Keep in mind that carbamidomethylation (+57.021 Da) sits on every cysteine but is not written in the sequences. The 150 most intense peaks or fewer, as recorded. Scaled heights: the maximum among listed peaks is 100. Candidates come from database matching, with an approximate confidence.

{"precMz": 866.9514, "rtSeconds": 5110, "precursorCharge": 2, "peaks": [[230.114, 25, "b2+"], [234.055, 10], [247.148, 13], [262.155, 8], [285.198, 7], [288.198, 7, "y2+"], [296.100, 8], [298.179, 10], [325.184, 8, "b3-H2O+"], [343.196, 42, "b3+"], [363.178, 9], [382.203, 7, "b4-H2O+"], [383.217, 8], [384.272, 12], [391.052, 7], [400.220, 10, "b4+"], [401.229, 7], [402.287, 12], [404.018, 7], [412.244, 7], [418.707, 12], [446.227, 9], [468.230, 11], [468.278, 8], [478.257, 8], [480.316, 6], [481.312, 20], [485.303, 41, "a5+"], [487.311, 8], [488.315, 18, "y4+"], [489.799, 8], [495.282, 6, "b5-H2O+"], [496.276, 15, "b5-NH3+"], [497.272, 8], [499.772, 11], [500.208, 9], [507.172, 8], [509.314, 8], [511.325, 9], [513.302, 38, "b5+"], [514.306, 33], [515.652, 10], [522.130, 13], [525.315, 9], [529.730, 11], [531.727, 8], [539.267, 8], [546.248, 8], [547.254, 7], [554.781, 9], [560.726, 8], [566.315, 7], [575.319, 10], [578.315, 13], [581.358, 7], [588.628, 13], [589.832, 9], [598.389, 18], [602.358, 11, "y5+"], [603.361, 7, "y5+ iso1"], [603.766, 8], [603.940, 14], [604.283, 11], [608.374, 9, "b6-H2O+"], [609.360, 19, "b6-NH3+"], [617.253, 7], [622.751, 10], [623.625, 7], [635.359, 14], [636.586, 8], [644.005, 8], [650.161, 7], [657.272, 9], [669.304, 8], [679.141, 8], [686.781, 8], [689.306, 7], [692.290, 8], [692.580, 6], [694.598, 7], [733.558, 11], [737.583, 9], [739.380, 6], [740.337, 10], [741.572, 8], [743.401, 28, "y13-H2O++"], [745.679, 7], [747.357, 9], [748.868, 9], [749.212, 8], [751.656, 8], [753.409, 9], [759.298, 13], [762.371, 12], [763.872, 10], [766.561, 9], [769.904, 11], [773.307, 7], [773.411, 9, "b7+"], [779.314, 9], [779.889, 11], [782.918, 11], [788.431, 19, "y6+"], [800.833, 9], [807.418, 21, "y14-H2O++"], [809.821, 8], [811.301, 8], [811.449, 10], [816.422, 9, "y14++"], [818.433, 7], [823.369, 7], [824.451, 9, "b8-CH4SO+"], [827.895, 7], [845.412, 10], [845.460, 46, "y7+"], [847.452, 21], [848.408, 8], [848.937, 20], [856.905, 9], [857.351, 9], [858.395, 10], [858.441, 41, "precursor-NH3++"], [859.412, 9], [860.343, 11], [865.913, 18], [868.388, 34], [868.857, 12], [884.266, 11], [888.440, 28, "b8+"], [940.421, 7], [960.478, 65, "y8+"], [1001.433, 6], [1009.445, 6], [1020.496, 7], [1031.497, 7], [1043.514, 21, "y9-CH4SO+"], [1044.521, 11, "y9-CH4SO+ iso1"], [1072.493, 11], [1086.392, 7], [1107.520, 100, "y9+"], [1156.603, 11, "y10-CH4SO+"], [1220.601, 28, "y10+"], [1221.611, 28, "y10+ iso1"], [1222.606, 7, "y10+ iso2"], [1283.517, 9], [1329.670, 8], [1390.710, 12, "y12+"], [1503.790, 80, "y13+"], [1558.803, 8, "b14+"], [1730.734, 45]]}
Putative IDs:
- TQLGLIM(ox)DGWNSLIR: high
PTMs: oxidation on M7; Explained intensity: 42%; Cleavages seen: 13 of 14; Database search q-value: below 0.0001; Protein's organism: Bos taurus

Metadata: The sample was taken from Bos taurus. Experimental condition: material: pool of 4 embryos; time: 4-6 cell stage. Enzyme used for proteolysis: trypsin. The mass spectrometer was timsTOF.